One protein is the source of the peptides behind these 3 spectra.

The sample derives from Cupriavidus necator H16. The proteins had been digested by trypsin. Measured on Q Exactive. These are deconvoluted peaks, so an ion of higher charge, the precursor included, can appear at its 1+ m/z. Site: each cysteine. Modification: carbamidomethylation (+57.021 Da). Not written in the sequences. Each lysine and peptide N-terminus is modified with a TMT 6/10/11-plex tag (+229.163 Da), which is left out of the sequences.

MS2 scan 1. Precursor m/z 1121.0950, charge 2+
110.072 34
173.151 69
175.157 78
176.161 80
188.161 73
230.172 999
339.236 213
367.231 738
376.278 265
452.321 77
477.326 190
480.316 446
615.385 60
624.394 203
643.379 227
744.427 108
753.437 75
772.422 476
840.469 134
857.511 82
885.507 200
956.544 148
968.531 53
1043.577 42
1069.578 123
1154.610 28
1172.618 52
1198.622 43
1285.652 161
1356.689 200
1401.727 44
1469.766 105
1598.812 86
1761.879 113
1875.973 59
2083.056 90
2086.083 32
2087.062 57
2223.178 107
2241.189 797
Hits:
1. HLYEIASETQSEFTK | 99%
Peaks accounted for: 110.07 [Imm-H], 230.17 [cleaved tag], 339.24 [a1], 367.23 [b1], 376.28 [y1], 452.32 [a2], 477.33 [y2], 480.32 [b2], 615.39 [a3], 624.39 [y3], 643.38 [b3], 744.43 [a4], 753.44 [y4], 772.42 [b4], 840.47 [y5], 857.51 [a5], 885.51 [b5], 956.54 [b6], 968.53 [y6], 1043.58 [b7], 1069.58 [y7], 1154.61 [b8-H2O], 1172.62 [b8], 1198.62 [y8], 1285.65 [y9], 1356.69 [y10], 1401.73 [b10], 1469.77 [y11], 1598.81 [y12], 1761.88 [y13], 2241.19 [parent]

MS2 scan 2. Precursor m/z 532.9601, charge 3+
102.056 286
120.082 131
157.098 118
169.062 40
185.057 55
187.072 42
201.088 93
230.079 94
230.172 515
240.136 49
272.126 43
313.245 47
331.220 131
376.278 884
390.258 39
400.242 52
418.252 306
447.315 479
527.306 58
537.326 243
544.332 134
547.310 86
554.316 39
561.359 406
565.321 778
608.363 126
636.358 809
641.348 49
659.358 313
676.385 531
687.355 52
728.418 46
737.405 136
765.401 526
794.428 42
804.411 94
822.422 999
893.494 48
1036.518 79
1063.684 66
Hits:
1. TSFAEGVDNAK | 99%
Peaks accounted for: 102.06 [Imm-E], 120.08 [Imm-F], 157.10 [internal GV], 169.06 [internal EG-H2O], 187.07 [internal EG], 201.09 [internal AE], 230.08 [internal DN], 230.17 [cleaved tag], 272.13 [internal GVD], 331.22 [b1], 376.28 [y1], 390.26 [a2], 400.24 [b2-H2O], 418.25 [b2], 447.32 [y2], 537.33 [a3], 544.33 [y3-NH3], 547.31 [b3-H2O], 561.36 [y3], 565.32 [b3], 608.36 [a4], 636.36 [b4], 659.36 [y4-NH3], 676.39 [y4], 737.41 [a5], 765.40 [b5], 794.43 [a6], 804.41 [b6-H2O], 822.42 [b6], 1036.52 [b8]

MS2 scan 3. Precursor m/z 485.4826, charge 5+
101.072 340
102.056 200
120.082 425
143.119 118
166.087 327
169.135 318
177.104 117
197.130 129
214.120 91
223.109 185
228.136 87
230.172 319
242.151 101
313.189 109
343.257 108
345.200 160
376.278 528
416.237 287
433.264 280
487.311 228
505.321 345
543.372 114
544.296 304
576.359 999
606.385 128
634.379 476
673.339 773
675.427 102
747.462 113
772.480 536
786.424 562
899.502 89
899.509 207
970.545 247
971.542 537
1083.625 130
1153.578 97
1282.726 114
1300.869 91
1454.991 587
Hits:
1. DAQELLAIQAAAVQPVAEK | 99%
Peaks accounted for: 101.07 [Imm-Q], 102.06 [Imm-E], 169.14 [internal PV-CO], 197.13 [internal PV], 214.12 [internal AAA], 228.14 [internal VQ], 230.17 [cleaved tag], 242.15 [internal IQ], 313.19 [internal AIQ], 345.20 [b1], 376.28 [y1], 416.24 [b2], 487.31 [y2-H2O], 505.32 [y2], 544.30 [b3], 576.36 [y3], 673.34 [b4], 675.43 [y4], 772.48 [y5], 786.42 [b5], 899.50 [b6], 970.55 [b7], 1083.63 [b8], 1282.73 [b10]

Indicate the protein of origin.
Phasin (phaP1, Q0KBV4).

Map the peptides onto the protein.
TSFAEGVDNAK (43-53), DAQELLAIQAAAVQPVAEK (60-78), HLYEIASETQSEFTK (85-99).

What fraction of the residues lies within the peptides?
Covered: 45 of 192 residues = 23%.